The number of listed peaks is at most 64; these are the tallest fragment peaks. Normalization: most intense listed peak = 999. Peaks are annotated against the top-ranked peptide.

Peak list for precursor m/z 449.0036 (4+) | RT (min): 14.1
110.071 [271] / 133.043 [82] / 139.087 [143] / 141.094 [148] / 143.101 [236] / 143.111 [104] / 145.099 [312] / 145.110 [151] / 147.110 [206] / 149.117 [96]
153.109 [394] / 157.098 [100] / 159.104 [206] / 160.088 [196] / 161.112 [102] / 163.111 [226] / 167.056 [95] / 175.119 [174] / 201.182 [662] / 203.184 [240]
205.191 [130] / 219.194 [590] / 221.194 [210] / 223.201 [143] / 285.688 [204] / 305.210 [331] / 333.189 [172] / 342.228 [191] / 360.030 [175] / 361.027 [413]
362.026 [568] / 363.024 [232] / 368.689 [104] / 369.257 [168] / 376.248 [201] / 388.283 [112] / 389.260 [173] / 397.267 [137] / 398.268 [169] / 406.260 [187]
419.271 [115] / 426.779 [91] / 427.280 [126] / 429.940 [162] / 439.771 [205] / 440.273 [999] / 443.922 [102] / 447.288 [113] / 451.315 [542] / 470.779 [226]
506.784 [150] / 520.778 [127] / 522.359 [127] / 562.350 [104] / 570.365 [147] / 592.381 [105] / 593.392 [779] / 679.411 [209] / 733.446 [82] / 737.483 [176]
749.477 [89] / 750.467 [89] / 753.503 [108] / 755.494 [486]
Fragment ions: 110.07 immonium H, 133.04 immonium C(cam), 285.69 b2²⁺, 305.21 cleaved tag, 342.23 b3²⁺, 406.26 b4²⁺, 451.32 y1, 470.78 b5²⁺, 562.35 y2-NH3, 570.37 b2
Leading candidate: K(itraq8)HLQEC(cam)NQK(itraq8)
Est. probability: 45%
Next best: (itraq8)-KHLQEC(cam)NQK(itraq8), probability 25%
Neutral mass: 1791.985 Da

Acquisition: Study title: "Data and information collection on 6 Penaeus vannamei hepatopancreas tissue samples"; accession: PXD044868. The sample analysed here came from Penaeus vannamei. Experimental condition: material: hepatopancreas; treatment: white spot syndrome virus infection; time: 12 h post infection. The protein sample was treated with trypsin for digestion. Instrument | Q Exactive HF.